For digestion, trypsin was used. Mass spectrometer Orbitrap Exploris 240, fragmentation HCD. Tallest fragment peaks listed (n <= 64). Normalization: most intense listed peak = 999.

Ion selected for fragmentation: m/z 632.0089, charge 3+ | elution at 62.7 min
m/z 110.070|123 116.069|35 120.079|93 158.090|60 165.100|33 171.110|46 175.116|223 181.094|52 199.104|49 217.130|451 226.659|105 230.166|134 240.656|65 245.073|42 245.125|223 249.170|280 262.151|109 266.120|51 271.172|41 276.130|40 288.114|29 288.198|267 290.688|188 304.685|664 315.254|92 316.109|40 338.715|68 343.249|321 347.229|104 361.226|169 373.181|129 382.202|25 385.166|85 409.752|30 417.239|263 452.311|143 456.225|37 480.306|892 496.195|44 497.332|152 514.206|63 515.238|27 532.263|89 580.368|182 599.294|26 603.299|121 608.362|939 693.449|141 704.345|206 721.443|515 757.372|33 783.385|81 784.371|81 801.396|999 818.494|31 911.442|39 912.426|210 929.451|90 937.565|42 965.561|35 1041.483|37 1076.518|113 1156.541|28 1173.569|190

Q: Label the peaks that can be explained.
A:
175.116  y1
288.198  y2
417.239  y3
532.263  y4
603.299  y5
704.345  y6
801.396  y7
929.451  y8
1076.518  y9
1173.569  y10
343.249  b1
480.306  b2
240.656  b2++
608.362  b3
304.685  b3++
721.443  b4
361.226  b4++
818.494  b5
409.752  b5++
965.561  b6
158.090  y1-NH3
271.172  y2-NH3
515.238  y4-NH3
783.385  y7-H2O
784.371  y7-NH3
911.442  y8-H2O
912.426  y8-NH3
456.225  y8-H2O++
1156.541  y10-NH3
315.254  a1
452.311  a2
580.368  a3
693.449  a4
937.565  a6
171.110  int(PT-CO)
181.094  int(PT-H2O)
199.104  int(PT)
217.130  int(PF-CO)
245.073  int(DE)
245.125  int(PF)
266.120  int(HQ)
276.130  int(FQ)
288.114  int(TAD)
316.109  int(ADE)
373.181  int(PFQ)
385.166  int(PTAD)
514.206  int(PTADE)
110.070  imm(H)
120.079  imm(F)
230.166  cleaved tag

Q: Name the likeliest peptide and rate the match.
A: (tmt)-LHQLPFQPTADELR (confidence 99%)

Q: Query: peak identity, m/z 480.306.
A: m/z 480.306 is labelled b2, which refers to the first 2 residues (LH), charge 1+.

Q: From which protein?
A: Microtubule-associated serine/threonine-protein kinase 3 (Mast3, Q3U214), residues 135 to 148.

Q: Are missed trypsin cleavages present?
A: It has none.